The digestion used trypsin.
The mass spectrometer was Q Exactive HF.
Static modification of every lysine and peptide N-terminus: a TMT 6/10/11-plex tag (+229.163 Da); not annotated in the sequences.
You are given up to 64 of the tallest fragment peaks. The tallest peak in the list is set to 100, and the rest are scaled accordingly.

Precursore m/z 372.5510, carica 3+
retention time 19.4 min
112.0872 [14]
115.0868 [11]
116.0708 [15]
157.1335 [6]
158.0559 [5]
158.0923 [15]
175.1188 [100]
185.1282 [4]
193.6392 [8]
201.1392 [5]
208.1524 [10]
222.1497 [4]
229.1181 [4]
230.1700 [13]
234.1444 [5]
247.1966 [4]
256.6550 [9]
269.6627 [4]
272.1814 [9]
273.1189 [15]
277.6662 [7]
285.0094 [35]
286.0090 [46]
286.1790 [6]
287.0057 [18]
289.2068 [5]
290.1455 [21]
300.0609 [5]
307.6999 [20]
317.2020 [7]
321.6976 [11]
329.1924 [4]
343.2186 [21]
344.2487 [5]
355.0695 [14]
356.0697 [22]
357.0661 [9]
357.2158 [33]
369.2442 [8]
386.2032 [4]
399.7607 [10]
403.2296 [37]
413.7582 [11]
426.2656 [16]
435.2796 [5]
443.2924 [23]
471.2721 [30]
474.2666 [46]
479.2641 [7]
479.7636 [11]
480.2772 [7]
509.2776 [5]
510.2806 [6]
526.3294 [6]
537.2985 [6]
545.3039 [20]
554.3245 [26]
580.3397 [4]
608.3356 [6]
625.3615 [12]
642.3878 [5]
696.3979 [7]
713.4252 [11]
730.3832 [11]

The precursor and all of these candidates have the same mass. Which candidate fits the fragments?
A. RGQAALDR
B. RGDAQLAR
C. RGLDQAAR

A
The counts of b and y ions that match are 16 for A, 6 for B and 6 for C.

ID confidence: confident, 99%
Annotation:
ion	m/z
y1	175.1188
y4	474.2666
y3	403.2296
b5^2	357.2158
b7^2	471.2721
b3-17	554.3245
b2	443.2924
y2	290.1455
y5	545.3039
b2-17	426.2656
y1-17	158.0923
y2-17	273.1189
imm. R-17	112.0872
cleaved tag	230.1700
b4-17	625.3615
y7	730.3832
b4^2	321.6976
b6^2	413.7582
b5	713.4252
b1^2	193.6392
b5-17	696.3979
b3-17^2	277.6662
b3^2	286.1790
AL-28 internal	157.1335
b4	642.3878
b2^2	222.1497
y3-17	386.2032
AL internal	185.1282
LD internal	229.1181